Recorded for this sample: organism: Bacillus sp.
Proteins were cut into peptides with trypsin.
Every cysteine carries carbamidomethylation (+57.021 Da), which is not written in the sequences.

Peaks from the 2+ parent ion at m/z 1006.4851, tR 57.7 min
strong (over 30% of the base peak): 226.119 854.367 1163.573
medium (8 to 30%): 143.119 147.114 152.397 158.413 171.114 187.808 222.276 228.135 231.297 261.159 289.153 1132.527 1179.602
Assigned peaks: 147.114 y1, 261.159 y2, 854.367 y8, 1163.573 y11, 171.114 b2, 143.119 a2
Leading candidate: GILGYSEEPLVSGDYNGNK
Probability: 90%
Formula: C88H134N22O32 | Theoretical neutral mass: 2010.9535 Da | Error: +1.1 ppm | Matched intensity: 63% | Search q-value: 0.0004 | Precursor neutral mass: 2010.956 Da